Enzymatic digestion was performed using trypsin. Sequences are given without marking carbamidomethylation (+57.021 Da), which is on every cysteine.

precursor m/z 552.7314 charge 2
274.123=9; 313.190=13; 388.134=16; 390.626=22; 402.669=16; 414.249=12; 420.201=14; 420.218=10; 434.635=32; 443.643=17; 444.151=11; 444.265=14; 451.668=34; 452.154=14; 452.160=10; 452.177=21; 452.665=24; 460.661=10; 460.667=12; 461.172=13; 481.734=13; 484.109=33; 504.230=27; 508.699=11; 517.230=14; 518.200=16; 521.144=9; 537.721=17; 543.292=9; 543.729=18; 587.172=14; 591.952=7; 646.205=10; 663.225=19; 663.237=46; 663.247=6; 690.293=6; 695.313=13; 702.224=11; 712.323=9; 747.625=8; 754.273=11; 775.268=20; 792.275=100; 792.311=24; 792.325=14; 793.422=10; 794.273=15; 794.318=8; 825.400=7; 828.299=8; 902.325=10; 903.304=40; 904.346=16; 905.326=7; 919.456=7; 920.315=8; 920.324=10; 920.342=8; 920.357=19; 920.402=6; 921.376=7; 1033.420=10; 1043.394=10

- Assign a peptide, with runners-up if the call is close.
  ALQEY(ph)MNR, confident

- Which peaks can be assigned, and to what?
  420.201  y3 +MNR
663.237  y4 +Y(ph)
792.275  y5 +E
920.342  y6 +Q
460.667  y6^2
1033.420  y7 +L
313.190  b3 +ALQ
646.205  y4-NH3
388.134  y5-NH3^2
902.325  y6-H2O
903.304  y6-NH3
451.668  y6-H2O^2
452.154  y6-NH3^2
508.699  y7-NH3^2
543.729  prec-H2O^2
461.172  y6^2 isotope